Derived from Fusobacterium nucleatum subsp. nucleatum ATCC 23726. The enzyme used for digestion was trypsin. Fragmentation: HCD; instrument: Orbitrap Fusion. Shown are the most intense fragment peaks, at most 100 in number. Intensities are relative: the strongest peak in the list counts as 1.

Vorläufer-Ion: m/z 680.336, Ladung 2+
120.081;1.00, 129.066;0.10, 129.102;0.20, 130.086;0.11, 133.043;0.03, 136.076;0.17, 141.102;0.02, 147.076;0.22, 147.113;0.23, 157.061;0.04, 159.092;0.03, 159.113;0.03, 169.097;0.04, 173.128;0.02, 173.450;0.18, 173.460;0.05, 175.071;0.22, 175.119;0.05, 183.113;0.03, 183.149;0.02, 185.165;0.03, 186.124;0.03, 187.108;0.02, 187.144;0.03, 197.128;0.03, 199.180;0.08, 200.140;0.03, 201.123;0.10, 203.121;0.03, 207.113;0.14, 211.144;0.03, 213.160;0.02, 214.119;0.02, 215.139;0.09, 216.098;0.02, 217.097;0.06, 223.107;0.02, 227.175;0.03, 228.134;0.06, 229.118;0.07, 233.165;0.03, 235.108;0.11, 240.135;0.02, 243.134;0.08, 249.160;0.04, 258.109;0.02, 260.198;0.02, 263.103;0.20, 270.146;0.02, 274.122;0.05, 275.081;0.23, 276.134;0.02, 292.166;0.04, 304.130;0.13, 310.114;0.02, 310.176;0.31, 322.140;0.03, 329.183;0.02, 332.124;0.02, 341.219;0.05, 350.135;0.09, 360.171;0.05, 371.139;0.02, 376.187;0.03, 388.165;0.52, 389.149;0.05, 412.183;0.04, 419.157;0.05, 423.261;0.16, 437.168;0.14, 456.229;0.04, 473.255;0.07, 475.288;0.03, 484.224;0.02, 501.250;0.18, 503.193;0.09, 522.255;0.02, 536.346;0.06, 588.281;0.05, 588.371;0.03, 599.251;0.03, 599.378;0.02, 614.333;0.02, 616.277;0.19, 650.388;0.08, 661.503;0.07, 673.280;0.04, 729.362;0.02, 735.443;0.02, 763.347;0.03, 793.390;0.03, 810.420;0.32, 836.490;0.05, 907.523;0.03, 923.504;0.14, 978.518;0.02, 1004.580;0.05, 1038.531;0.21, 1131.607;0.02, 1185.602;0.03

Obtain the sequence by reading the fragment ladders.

Precursor record: m/z 680.336 | charge 2+ | neutral mass 1358.657 Da.

y series, read from the C-terminus, beginning at water plus a proton (19.018):
y1 147.113: +128.095 = K
y2 310.176: +163.063 = Y
y3 423.261: +113.085 = L/I
y4 536.346: +113.085 = L/I
y5 650.388: +114.042 = N
y6 810.420: +160.032 = C(+57.02)
y7 923.504: +113.084 = L/I
y8 1038.531: +115.027 = D
y9 1185.602: +147.071 = F
Delta (MH+ - last y): 174.06 = a gap consistent with S + S

We read the b series from the N-terminus, starting from a proton (1.007):
b2 175.071: +174.064 = a gap consistent with S + S
b3 322.140: +147.069 = F
b4 437.168: +115.028 = D

Together the steps give <gap 174.064>FDLC(cam)NLLYK, with each open stretch written as its mass. Any L could be I.

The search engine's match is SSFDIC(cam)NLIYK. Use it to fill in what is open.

Gap 174.064 -> SS (174.064)
The peptide's calculated mass is 1358.654 Da.

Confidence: 99%
What each peak is:
y1+	147.113
y2+	310.176
y3+	423.261
y4+	536.346
y5+	650.388
y6+	810.420
y7+	923.504
y8+	1038.531
y9+	1185.602
b2+	175.071
b3+	322.140
b4+	437.168
y1-H2O+	129.102
y1-NH3+	130.086
y2-H2O+	292.166
y6-NH3+	793.390
b2-H2O+	157.061
b3-H2O+	304.130
b4-H2O+	419.157
a2+	147.076
int. LI-CO	199.180
int. NL-CO	200.140
int. DI-CO	201.123
int. SF-CO	207.113
int. SF-H2O	217.097
int. LI	227.175
int. NL	228.134
int. DI	229.118
int. SF	235.108
int. FD	263.103
int. IC(cam)	274.122
int. C(cam)N	275.081
int. SFD-H2O	332.124
int. NLI	341.219
int. SFD	350.135
int. FDI	376.187
int. IC(cam)N	388.165
int. DIC(cam)	389.149
int. IC(cam)NL	501.250
int. DIC(cam)N	503.193
immonium F	120.081
immonium C(cam)	133.043
immonium Y	136.076